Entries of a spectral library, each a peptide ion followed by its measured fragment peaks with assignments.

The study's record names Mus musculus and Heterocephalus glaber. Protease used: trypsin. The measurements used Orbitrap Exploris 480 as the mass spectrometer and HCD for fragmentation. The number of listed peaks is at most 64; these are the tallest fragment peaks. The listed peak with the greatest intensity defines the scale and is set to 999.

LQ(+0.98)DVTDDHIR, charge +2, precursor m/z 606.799
129.10 99
175.12 137 y1
187.11 144
215.14 431 a2
227.94 426
243.13 376 b2
245.08 63 internal Q(+0.98)D
287.25 53
288.20 90 y2
336.76 47
358.16 445 b3
361.45 53
378.68 95 y6²⁺
425.26 399 y3
428.22 64 y7²⁺
485.73 71 y8²⁺
527.80 55
540.29 322 y4
541.26 149 b5-NH3
564.00 52
573.30 54
655.32 248 y5
656.31 67
738.35 83 y6-H2O
756.36 999 y6
855.44 288 y7
856.43 122
970.46 910 y8
1099.50 300 y9
1100.52 75
Certainty: 0.99

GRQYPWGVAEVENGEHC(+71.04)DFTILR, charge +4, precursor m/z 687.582
120.08 427 Imm-F
129.10 461
130.07 238
136.08 687 Imm-Y
143.07 239
171.06 213
175.12 633 y1
201.09 218
223.11 240
227.92 250
227.95 882
380.70 180
402.28 474
409.21 262
423.21 274 b7²⁺
458.75 341
501.31 314
505.26 340 b4
517.31 825
538.27 215 y8²⁺
614.39 630
615.41 198
630.39 310
649.41 231 y5
658.32 209
658.56 176
662.33 198
662.57 208
662.82 276
663.07 349
676.83 261
713.47 763
727.43 254
743.84 177 y12-H2O²⁺
744.33 313 y12-NH3²⁺
752.85 354 y12²⁺
755.90 331
759.37 191
764.42 275 y6
787.42 694
788.40 410 b6
793.87 177 y13-NH3²⁺
802.38 550 y13²⁺
812.43 258
839.08 307
845.41 999 b7
866.90 253 y14²⁺
867.40 351 y14²⁺ 13C
868.45 176
876.54 372
876.96 314
893.92 264 y15-NH3²⁺
902.42 601 y15²⁺
916.47 253
928.44 221
938.48 404 y7
944.47 268 b8
963.57 515
980.47 175 y17²⁺
1015.51 183 b9
1075.55 296 y8
1076.53 257
1092.61 409
1375.68 173
Certainty: 0.90